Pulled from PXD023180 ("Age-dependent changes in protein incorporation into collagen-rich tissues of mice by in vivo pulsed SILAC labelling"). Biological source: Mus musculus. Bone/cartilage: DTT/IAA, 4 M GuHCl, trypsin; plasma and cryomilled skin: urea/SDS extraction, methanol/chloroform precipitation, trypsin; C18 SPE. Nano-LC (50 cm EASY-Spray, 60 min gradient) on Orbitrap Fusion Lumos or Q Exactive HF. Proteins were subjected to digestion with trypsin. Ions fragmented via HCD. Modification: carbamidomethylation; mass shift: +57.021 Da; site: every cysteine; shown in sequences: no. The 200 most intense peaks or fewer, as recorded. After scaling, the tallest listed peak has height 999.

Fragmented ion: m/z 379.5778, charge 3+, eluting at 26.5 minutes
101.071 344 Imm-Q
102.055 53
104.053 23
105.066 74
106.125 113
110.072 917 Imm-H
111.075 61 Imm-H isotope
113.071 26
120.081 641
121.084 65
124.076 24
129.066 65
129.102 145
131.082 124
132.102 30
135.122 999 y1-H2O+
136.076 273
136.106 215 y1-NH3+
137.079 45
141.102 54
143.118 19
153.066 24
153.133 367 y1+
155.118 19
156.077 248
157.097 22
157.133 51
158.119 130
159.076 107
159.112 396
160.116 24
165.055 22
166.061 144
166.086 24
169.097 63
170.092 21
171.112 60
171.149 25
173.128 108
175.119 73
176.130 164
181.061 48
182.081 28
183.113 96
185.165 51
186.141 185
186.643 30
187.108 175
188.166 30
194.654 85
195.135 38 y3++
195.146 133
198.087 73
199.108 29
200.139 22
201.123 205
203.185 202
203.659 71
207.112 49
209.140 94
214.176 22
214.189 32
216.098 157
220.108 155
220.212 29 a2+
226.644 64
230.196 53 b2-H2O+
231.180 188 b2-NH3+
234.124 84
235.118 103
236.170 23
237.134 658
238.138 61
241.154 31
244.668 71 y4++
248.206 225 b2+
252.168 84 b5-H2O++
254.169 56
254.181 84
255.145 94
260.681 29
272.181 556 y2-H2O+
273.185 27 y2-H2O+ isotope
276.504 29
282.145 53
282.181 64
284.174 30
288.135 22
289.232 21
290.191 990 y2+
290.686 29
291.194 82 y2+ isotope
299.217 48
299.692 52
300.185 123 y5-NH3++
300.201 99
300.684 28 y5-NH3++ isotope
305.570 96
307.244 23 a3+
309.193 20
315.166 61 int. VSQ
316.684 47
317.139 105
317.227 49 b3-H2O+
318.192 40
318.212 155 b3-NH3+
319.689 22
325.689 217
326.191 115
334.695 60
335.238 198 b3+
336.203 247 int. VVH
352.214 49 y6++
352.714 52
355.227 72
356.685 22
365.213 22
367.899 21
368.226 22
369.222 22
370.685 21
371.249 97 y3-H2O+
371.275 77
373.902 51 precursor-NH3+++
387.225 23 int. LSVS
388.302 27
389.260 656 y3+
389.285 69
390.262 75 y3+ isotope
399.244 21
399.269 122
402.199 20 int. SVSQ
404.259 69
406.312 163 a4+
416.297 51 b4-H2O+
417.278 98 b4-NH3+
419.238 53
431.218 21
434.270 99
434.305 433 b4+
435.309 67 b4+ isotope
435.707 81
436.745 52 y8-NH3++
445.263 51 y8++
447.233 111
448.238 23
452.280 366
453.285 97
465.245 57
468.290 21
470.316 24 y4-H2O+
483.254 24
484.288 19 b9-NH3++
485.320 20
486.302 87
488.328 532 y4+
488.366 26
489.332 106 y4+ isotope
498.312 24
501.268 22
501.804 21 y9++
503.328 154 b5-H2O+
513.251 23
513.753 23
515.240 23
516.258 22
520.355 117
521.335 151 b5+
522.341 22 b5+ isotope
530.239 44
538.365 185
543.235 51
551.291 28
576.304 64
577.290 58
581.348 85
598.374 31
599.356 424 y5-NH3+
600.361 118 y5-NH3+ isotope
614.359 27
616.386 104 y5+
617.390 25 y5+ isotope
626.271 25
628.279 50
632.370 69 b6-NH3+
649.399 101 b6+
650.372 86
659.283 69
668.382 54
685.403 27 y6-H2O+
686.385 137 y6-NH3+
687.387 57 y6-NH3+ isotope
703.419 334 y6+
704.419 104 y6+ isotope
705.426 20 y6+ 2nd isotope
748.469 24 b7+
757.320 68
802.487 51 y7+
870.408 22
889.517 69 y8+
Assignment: K(+6.02)LSVSQVVHK(+6.02)
Reliability: confident, 99%
Close rivals: nothing close
Mods: a heavy SILAC label on K1 and a heavy SILAC label on K10
Matched intensity: 50%
Cleavages seen: 9 of 9
Taxon: Mus musculus
Order not fixed by the main ion series: none